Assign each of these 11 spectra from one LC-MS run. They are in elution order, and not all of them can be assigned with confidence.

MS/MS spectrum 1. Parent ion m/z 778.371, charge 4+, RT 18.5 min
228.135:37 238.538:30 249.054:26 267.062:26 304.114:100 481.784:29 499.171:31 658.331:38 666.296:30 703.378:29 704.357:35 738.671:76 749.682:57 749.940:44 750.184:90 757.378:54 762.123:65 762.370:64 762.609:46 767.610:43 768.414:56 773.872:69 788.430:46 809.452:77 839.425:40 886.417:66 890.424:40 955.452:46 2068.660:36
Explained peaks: no ion series assigned
Possible peptides: no confident match
Observed mass: 3109.455 Da

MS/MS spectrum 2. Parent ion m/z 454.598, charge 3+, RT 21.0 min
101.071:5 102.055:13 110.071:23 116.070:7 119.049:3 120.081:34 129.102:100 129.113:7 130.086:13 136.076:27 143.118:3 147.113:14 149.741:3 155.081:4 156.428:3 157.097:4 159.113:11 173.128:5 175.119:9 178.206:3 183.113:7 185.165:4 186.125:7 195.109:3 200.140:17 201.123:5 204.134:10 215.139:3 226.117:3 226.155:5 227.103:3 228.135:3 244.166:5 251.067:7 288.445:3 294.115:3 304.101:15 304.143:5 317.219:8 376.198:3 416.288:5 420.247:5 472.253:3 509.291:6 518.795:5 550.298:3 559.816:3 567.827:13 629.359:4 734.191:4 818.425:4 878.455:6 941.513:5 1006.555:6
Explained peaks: y1-H2O+ (129.102), immonium F (120.081), a2+ (200.140), y1+ (147.113), y1-NH3+ (130.086), immonium E (102.055), y10++ (567.827), y3++ (159.113), y2+ (204.134), y3+ (317.219), y2-H2O+ (186.125), y8+ (878.455), y9+ (1006.555), y4+ (416.288), b2+ (228.135)
Possible peptides:
1. NIKKGEEFVLGK: 99%
Chemical formula: C62H104N16O18
Calculated mass: 1360.7715 Da
From protein: Malate dehydrogenase (pdam_00012092, A0A3M6UR55)
Observed mass: 1360.772 Da

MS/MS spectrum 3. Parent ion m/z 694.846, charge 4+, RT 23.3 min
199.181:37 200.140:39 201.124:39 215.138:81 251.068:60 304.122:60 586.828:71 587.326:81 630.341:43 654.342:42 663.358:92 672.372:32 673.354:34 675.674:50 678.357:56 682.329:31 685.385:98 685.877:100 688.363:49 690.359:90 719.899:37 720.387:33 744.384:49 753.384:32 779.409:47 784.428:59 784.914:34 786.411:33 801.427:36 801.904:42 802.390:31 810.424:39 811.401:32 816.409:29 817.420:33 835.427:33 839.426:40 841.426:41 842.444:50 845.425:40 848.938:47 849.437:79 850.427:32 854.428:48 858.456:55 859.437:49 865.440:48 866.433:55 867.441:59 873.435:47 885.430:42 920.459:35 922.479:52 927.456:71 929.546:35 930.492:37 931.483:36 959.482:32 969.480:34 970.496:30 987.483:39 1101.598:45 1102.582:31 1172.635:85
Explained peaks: no ion series assigned
Possible peptides: unidentified
Observed mass: 2775.355 Da

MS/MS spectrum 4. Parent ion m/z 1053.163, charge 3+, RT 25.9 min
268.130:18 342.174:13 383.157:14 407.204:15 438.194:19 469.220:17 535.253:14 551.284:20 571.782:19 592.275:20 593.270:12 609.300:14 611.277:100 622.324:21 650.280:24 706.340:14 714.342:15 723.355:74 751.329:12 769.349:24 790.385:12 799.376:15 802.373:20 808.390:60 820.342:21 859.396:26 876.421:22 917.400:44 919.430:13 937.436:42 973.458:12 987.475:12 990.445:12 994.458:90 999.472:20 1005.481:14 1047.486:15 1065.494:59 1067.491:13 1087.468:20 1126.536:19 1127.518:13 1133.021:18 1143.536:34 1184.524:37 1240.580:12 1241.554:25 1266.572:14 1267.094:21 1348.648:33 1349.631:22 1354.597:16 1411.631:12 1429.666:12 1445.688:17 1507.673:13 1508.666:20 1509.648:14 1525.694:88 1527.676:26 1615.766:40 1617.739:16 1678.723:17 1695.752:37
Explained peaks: no ion series assigned
Possible peptides: unidentified
Observed mass: 3156.467 Da

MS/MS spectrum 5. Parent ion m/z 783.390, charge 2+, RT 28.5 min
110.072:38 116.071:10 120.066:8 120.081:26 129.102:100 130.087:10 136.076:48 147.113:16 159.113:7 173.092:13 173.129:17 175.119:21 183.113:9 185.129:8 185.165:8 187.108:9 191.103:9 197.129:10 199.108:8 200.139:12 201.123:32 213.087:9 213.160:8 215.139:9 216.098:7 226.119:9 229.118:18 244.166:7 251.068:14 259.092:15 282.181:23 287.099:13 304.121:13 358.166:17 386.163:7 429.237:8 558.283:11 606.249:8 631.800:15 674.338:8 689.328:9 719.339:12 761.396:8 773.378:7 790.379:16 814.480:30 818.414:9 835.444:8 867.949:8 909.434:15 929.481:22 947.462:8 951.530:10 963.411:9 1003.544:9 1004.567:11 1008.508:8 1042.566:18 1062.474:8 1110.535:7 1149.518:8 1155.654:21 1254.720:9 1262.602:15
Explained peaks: no ion series assigned
Possible peptides: no reliable match
Observed mass: 1564.765 Da

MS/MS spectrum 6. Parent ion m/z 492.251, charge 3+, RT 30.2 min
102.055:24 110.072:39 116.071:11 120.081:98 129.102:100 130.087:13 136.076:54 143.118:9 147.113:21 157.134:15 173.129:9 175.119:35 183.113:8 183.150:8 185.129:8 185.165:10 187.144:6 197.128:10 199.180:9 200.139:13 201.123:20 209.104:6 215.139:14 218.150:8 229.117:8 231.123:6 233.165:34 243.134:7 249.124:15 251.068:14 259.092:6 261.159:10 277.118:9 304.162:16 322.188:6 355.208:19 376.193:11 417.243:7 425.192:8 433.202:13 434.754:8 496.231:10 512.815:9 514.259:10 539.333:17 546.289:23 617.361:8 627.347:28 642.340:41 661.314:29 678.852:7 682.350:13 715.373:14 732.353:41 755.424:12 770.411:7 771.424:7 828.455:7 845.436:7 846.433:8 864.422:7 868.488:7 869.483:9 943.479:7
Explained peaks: no ion series assigned
Possible peptides: unidentified
Observed mass: 1473.731 Da
Part of the spectrum fits: AKQDALIADLEER (3+), giving y1+ (175.119), b2+ (200.139), y2+ (304.162), y3+ (433.202), b5+ (514.259), y4+ (546.289), b6+ (627.347), y5+ (661.314), y6+ (732.353), y7+ (845.436)

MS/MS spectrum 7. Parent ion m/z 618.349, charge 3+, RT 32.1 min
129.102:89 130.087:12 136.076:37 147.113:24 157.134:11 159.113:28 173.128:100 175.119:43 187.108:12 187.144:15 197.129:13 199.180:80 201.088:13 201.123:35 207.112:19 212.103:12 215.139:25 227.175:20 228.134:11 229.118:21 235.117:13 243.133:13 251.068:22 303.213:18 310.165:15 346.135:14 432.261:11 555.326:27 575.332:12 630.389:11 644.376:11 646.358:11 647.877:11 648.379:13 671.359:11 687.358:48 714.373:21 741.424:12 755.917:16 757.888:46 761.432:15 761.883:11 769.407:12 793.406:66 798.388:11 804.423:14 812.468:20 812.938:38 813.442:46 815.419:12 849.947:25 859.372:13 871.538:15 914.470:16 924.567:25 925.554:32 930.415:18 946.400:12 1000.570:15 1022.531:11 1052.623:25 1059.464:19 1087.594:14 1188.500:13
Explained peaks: a2+ (199.180), y6+ (687.358), y1+ (175.119), b8+ (925.554), b2+ (227.175), b7+ (812.468), b10-NH3++ (575.332), b6+ (741.424), y7+ (815.419), y7-NH3+ (798.388)
Possible peptides:
1. LLRQTEALLQPNPGFR: 85%
Chemical formula: C83H137N25O23
Calculated mass: 1852.0319 Da
Observed mass: 1852.025 Da

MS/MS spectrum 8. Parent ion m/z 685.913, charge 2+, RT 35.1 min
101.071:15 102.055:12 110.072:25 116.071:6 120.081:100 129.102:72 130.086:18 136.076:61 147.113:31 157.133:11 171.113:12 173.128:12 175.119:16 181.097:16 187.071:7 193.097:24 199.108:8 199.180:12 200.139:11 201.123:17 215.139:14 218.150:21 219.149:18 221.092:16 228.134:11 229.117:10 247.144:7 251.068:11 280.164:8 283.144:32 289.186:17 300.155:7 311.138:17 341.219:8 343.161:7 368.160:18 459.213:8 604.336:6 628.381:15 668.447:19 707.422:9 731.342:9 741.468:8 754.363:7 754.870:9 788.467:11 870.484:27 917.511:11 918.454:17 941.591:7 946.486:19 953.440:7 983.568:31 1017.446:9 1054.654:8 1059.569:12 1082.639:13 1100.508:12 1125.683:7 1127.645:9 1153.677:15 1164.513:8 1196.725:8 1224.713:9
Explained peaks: y1-H2O+ (129.102), immonium Y (136.076), b9+ (983.568), y1+ (147.113), b8+ (870.484), y2+ (218.150), y1-NH3+ (130.086), y3+ (289.186), y2-NH3+ (201.123), b11+ (1153.677), b10+ (1082.639), y2-H2O+ (200.139), b12+ (1224.713), b7+ (707.422), a12+ (1196.725), a11+ (1125.683)
Possible peptides:
1. [Acetyl]-AGLARPVYIVAAK: 85%
Chemical formula: C64H107N17O16
Calculated mass: 1369.8082 Da
Observed mass: 1369.811 Da
Probable second peptide in the scan: GYFVQPTVFTDVQDHM[Oxidation]R (3+), giving y1+ (175.119), b2+ (221.092), b3+ (368.160), y3+ (459.213), y8+ (1017.446), y9+ (1164.513)

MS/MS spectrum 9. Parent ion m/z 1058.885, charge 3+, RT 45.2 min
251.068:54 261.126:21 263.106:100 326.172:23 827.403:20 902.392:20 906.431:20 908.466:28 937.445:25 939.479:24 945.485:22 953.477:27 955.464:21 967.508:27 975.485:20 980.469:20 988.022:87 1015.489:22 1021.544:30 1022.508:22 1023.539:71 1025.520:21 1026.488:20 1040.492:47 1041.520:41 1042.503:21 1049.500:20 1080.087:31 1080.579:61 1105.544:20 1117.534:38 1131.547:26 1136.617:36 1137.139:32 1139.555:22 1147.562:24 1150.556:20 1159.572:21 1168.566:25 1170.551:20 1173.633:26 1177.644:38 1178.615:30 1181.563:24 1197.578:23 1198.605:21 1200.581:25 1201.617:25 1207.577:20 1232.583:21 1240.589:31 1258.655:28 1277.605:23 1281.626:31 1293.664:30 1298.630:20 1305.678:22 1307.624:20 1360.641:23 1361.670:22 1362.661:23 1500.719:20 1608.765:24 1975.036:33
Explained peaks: no ion series assigned
Possible peptides: no reliable match
Observed mass: 3173.633 Da

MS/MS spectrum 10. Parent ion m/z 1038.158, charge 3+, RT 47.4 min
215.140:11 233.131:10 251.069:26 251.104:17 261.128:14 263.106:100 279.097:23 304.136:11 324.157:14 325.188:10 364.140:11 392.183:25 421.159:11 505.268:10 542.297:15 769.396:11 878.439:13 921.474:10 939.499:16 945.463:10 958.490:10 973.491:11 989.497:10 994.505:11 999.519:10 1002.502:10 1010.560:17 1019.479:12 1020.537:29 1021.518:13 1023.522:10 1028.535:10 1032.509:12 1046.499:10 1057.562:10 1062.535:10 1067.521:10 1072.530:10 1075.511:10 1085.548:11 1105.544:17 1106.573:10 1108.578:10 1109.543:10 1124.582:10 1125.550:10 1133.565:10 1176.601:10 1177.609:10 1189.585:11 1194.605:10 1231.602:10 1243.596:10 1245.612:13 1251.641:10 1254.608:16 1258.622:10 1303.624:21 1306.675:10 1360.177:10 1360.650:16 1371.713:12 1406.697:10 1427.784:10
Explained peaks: no ion series assigned
Possible peptides: not identified
Observed mass: 3111.452 Da

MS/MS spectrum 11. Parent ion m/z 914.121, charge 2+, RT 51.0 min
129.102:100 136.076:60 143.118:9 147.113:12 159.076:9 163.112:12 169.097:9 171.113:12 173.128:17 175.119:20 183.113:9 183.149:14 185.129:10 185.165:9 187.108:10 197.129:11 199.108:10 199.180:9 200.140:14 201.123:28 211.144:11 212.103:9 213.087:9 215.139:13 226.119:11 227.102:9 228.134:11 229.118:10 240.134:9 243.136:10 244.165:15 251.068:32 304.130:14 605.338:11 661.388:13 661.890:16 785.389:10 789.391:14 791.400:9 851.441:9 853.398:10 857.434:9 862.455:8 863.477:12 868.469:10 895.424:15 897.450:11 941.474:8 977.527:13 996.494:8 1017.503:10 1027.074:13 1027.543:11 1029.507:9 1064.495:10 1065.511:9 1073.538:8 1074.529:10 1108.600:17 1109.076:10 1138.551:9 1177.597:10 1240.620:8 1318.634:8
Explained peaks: no ion series assigned
Possible peptides: unknown
Observed mass: 1826.227 Da

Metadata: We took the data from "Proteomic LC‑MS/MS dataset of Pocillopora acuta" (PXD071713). Sample source (organism): Pocillopora acuta. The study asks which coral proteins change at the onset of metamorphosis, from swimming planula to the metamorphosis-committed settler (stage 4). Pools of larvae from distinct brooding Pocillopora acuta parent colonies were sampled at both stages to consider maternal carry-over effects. Pools of 10 larvae extracted with TFA and neutralised with Tris, reduced (TCEP), alkylated (chloroacetamide), trypsin-digested and C18-desalted. NanoLC on CSH C18 with a 45 min gradient, Q Exactive HF, positive ESI, Top20 DDA. The digest was prepared with trypsin. Instrument and fragmentation method: Q Exactive HF, HCD.